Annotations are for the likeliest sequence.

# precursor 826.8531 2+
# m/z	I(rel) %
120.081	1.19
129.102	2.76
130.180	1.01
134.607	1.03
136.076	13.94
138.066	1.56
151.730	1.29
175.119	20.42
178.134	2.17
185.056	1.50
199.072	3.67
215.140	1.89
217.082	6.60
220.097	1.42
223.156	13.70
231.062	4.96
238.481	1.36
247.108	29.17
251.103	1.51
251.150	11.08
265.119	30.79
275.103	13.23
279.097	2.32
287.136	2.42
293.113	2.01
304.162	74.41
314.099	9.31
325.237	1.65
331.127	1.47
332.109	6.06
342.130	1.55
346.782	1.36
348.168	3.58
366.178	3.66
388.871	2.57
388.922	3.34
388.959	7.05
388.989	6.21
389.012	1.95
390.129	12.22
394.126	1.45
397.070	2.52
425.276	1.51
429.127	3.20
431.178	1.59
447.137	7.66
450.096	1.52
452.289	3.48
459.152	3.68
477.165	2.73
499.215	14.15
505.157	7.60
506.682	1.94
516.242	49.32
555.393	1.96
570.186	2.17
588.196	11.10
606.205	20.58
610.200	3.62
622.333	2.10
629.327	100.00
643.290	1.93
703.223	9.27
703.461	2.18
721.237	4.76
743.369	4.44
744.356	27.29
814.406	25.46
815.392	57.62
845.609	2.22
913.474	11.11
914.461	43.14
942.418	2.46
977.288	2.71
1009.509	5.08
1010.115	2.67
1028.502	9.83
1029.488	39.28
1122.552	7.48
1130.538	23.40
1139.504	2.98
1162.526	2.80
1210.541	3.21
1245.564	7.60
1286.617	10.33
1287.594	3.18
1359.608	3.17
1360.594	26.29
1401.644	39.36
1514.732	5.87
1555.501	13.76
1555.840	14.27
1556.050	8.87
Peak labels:
mz,ion
175.119,y1 +R
304.162,y2 +E
516.242,y4 +PD
629.327,y5 +L
744.356,y6 +N[Deamidated]
815.392,y7 +A
914.461,y8 +V
1029.488,y9 +D
1130.538,y10 +T
1245.564,y11 +D
1360.594,y12 +D
293.113,b2 +EY
287.136,y2-NH3
499.215,y4-NH3
275.103,b2-H2O
390.129,b3-H2O
505.157,b4-H2O
606.205,b5-H2O
721.237,b6-H2O
265.119,a2
199.072,internal DT-H2O
217.082,internal DT
231.062,internal DD
251.103,internal YD-CO
279.097,internal YD
314.099,internal DDT-H2O
332.109,internal DDT
342.130,internal PDE
394.126,internal YDD
431.178,internal DTDV
447.137,internal DDTD
136.076,immonium Y
Ranked matches:
#1 EYDDTDVAN[Deamidated]LPDER (confident, 99%)
Modifications: deamidation on N9
Calculated monoisotopic mass: 1651.6849 Da
Error: +4.1 ppm
Intensity explained: 65%
Bond coverage: 11 of 13
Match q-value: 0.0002
Measured neutral mass: 1651.692 Da
Residues whose order the peaks leave open: E1-Y2, P11-D12

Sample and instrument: The sample: organism: Treponema phagedenis; material: cell pellet. Proteins were proteolysed with trypsin. The peptides were measured on Q Exactive.